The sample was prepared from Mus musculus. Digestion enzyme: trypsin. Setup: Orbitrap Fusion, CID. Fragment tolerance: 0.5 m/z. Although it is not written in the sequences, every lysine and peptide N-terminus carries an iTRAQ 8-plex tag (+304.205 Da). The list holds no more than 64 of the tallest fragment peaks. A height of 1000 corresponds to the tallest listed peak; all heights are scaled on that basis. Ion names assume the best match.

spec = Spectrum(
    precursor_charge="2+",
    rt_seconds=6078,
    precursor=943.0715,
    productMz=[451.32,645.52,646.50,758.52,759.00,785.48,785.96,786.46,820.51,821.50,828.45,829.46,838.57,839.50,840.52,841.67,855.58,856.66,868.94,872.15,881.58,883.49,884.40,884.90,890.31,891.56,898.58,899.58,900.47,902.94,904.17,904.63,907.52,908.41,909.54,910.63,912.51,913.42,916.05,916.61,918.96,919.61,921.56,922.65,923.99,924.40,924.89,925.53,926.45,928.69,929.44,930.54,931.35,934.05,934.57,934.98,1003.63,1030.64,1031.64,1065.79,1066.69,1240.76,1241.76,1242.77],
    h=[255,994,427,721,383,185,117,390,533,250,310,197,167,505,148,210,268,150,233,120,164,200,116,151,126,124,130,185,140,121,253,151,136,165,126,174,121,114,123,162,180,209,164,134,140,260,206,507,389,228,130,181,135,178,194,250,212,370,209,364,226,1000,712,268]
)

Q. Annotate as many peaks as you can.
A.
1240.76: b9
645.52: y3
758.52: y4
1241.76: b9 13C
820.51: b5
646.50: y3 13C
1030.64: b7
1065.79: y7
855.58: y5
451.32: y1
821.50: b5 13C
1066.69: y7 13C
1031.64: b7 13C
899.58: b6-18
934.05: precursor-18(2+)
838.57: y5-17
856.66: y5 13C

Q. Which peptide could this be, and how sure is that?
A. NSSNLPLPLPPK
ID confidence: very strong
Alternatives: -

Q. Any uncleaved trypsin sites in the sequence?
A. There are none.